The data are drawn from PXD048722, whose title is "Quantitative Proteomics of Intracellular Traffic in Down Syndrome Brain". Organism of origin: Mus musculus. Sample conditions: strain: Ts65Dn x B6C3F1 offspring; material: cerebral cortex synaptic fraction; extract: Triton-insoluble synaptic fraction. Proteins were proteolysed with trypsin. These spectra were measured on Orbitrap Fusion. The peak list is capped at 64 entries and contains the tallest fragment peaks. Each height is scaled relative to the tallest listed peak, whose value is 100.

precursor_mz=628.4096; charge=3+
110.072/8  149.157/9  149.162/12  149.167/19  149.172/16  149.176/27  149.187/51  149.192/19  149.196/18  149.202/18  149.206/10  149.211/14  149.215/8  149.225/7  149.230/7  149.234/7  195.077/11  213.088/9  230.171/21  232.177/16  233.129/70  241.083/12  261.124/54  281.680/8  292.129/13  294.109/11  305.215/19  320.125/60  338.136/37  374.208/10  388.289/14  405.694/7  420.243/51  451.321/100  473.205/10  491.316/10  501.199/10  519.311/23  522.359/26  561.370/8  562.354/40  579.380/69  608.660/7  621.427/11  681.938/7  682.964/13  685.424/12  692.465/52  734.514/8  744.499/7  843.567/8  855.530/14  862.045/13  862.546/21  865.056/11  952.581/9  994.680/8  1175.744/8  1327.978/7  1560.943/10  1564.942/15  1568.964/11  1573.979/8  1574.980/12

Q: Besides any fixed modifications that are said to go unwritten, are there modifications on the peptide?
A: Yes, the following: a TMTpro tag on the N-terminus, a TMTpro tag on K5 and a TMTpro tag on K9.

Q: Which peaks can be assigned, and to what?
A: intact tag = 305.22, b1 = 420.24, y1 = 451.32, a2 = 491.32, b2 = 519.31, y2 = 522.36, y3 = 621.43, y7^2 = 682.96, y4 = 734.51

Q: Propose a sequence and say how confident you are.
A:
- (+304.21)-DVPTK(+304.21)LVAK(+304.21) 99%

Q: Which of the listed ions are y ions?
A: y1, y2, y3, y4 and y7.